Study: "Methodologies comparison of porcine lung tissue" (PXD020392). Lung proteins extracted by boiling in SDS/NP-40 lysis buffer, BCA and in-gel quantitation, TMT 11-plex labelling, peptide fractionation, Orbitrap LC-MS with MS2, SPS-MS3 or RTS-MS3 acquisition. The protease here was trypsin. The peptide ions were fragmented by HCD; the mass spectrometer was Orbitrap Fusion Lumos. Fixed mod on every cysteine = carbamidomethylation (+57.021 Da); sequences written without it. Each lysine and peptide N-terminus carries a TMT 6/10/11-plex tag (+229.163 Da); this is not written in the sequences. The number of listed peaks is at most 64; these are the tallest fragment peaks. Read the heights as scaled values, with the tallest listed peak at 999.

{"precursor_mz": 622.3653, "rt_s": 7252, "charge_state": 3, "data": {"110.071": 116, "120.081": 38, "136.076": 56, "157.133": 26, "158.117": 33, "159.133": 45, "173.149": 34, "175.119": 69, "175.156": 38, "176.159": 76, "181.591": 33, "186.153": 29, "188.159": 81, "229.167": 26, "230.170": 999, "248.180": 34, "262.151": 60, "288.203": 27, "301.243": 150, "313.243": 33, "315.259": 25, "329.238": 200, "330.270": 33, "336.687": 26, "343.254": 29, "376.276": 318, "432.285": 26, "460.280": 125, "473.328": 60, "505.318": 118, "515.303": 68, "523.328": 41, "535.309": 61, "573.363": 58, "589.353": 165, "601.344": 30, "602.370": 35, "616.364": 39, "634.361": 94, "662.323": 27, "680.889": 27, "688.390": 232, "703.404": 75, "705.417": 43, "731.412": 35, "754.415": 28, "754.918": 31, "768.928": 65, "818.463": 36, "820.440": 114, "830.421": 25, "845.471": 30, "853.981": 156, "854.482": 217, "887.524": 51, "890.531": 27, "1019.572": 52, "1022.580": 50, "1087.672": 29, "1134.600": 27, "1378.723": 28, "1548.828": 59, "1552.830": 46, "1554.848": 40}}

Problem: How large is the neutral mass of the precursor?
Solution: Evaluating 3 × (m/z − 1.00728) gives 1864.074 Da.

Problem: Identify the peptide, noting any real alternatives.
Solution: {"VMLDKWEEK": "99%"}

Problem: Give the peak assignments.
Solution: 230.170 (tag ion), 301.243 (a1), 329.238 (b1), 376.276 (y1), 432.285 (a2), 460.280 (b2), 505.318 (y2), 523.328 (b5 2+), 573.363 (b3), 589.353 (y5 2+), 616.364 (b6 2+), 634.361 (y3), 680.889 (b7 2+), 688.390 (b4), 703.404 (y7 2+), 768.928 (y8 2+), 820.440 (y4)

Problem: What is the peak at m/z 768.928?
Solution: For m/z 768.928, the assignment is y8 2+: the last 8 residues (MLDKWEEK), charge 2+.

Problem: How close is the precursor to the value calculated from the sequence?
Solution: Computed m/z 622.3652, giving +0.2 ppm error.

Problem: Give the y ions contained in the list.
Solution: y1, y2, y3, y4, y5, y7 and y8.